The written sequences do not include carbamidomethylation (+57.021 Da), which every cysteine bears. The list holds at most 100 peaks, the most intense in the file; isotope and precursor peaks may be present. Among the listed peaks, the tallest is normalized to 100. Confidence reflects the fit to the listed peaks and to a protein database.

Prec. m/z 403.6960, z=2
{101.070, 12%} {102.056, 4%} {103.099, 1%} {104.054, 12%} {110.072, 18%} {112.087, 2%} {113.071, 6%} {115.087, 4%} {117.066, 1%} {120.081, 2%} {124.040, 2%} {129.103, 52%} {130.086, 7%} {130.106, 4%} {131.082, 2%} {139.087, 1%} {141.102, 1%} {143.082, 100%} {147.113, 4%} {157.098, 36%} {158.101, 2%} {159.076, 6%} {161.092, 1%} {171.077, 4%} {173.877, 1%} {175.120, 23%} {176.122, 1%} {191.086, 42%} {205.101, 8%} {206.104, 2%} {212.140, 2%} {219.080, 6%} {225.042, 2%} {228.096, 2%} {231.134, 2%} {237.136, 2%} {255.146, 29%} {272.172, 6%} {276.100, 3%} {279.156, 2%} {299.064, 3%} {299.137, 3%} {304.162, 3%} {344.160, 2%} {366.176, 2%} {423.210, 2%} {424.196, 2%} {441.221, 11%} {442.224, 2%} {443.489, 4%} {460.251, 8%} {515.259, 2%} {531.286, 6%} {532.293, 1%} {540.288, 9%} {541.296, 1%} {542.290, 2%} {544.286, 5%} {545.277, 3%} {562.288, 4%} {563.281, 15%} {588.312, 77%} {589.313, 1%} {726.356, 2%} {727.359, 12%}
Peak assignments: 175.120 y1+ +R | 272.172 y2+ +P | 460.251 y4+ +ST | 531.286 y5+ +A | 588.312 y6+ +G | 219.080 b2+ +SM | 276.100 b3+ +G | 255.146 y2-NH3+ | 191.086 a2+ | 104.054 imm. M | 112.087 imm. R-NH3 | 176.122 y1+ isotope | 532.293 y5+ isotope | 589.313 y6+ isotope
Rank 1: SMGASTPR
Confidence: confident, 99%
Other candidates: none
Elemental formula: C31H55N11O12S; Theoretical neutral mass: 805.3752 Da; Share of listed intensity explained: 36%; Bonds covered: 5 of 7; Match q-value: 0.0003; Stretches of unproven order: S1-M2, S5-T6

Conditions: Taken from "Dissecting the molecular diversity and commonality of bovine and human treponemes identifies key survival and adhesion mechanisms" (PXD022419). Recorded for this sample: material: cell pellet. The digest was prepared with trypsin. MS/MS acquired on Q Exactive.